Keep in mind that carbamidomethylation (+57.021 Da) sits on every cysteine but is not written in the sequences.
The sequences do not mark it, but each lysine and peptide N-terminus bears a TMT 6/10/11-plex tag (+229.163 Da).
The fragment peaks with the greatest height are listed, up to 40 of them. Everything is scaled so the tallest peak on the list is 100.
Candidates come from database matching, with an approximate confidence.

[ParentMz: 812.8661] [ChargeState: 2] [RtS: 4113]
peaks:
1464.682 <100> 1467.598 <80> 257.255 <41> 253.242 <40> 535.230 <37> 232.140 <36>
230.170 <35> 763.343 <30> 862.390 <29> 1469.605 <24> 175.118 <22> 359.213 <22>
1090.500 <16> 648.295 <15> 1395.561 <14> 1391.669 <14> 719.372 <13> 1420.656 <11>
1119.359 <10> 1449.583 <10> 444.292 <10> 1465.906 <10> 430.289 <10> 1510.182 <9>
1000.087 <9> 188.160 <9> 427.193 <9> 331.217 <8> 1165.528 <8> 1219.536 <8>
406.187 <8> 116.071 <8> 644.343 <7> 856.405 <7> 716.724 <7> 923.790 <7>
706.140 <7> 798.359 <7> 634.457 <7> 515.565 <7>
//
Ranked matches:
1. SGNCVDIDECAR: 90%
Chemical formula: C60[13C]4H106N19[15N]O25S2
Calculated monoisotopic mass: 1623.7184 Da
Error: -0.5 ppm
Bonds covered: 5 of 11
Protein's organism: Mytilus galloprovincialis
Observed mass: 1623.718 Da
Residues whose order the peaks leave open: S1-C4, V5-D6, I7-D8, C10-A11
Peak labels:
- 175.12: y1
- 230.17: whole tag
- 406.19: y3
- 535.23: y4
- 648.30: b4
- 763.34: y6
- 862.39: b6
- 1090.50: b8
- 1219.54: b9

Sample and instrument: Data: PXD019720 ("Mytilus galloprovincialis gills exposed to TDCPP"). Material from Mytilus galloprovincialis was analysed. Experimental condition: run type: fraction series; material: gills; mixed conditions: control, solvent control (acetone) and TDCPP 10 µg/L at 7 and 28 days; extract: high pH reversed-phase peptide fraction; fraction: fraction 1. Protease used: trypsin. Recorded on LTQ Orbitrap Elite.